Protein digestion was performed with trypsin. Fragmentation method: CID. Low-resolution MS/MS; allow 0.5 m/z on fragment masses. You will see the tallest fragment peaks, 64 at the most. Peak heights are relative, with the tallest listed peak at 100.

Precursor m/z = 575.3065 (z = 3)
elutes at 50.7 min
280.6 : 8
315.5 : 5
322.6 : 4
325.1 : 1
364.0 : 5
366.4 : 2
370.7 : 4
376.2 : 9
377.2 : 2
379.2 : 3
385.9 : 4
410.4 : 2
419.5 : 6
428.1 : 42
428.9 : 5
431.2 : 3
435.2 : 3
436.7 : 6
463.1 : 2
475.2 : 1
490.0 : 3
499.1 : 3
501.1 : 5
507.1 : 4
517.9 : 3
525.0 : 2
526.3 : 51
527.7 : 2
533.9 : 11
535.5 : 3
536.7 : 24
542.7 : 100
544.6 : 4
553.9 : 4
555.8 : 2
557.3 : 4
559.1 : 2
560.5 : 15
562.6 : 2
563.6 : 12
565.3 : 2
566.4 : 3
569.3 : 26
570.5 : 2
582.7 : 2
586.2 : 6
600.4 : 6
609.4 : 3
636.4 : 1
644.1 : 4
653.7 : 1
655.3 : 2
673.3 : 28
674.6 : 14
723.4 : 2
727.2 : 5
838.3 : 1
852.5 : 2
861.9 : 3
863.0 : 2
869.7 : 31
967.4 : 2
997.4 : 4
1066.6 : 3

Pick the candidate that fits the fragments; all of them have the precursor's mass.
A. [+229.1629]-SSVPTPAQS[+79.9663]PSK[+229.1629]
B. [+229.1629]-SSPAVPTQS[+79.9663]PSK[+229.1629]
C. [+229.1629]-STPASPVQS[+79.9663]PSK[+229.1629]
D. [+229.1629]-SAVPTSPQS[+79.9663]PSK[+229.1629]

[+229.1629]-STPASPVQS[+79.9663]PSK[+229.1629], labeled C. b and y ion matches: 11 for A, 11 for B, 14 for C and 10 for D.

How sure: 99%
Assignments: 542.7 = prec-98(3+) | 526.3 = y7(2+) | 428.1 = y5(2+) | 869.7 = b7 | 673.3 = b5 | 569.3 = prec-18(3+) | 560.5 = y3 | 674.6 = b11(2+) | 533.9 = b9-98(2+) | 376.2 = y1 | 586.2 = b4 | 727.2 = y4 | 385.9 = b6(2+) | 997.4 = b8 | 435.2 = b7(2+) | 379.2 = y5-98(2+) | 1066.6 = b9-98 | 377.2 = y1 13C